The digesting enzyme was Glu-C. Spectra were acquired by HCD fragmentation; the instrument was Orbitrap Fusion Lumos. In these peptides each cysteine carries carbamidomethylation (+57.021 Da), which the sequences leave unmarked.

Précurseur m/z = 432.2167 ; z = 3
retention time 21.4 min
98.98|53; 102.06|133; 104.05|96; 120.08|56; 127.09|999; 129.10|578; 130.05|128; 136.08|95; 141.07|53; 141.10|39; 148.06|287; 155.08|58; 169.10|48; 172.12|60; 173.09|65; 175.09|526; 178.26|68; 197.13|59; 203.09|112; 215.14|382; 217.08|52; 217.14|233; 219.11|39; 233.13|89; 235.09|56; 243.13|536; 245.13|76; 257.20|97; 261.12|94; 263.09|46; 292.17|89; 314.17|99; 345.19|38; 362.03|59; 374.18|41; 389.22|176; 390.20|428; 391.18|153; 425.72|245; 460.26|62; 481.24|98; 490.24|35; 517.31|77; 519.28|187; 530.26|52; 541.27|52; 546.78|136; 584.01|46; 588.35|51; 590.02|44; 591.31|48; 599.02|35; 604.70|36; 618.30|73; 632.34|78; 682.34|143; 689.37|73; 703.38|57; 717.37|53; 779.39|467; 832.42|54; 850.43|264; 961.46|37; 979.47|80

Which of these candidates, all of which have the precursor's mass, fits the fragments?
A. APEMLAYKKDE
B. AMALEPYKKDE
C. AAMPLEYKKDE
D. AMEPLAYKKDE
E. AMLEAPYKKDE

E (AMLEAPYKKDE). Matches among the b and y ions: 6 for A, 9 for B, 5 for C, 7 for D and 13 for E.

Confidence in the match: confident
Explained peaks: 102.06: immonium E | 104.05: immonium M | 130.05: y1-H2O+ | 136.08: immonium Y | 141.10: int. AP-CO | 148.06: y1+ | 169.10: int. AP | 175.09: a2+ | 203.09: b2+ | 215.14: int. LE-CO | 217.14: int. ML-CO | 233.13: int. PY-CO | 243.13: int. LE | 245.13: int. ML | 257.20: int. KK | 261.12: int. PY | 263.09: y2+ | 292.17: int. YK | 314.17: int. LEA | 374.18: int. MLE | 389.22: int. PYK | 390.20: y6++ | 391.18: y3+ | 425.72: y7++ | 460.26: int. APYK | 481.24: y8-H2O++ | 490.24: y8++ | 517.31: int. PYKK | 519.28: y4+ | 546.78: y9++ | 632.34: int. PYKKD | 682.34: y5+ | 779.39: y6+ | 832.42: y7-H2O+ | 850.43: y7+ | 961.46: y8-H2O+ | 979.47: y8+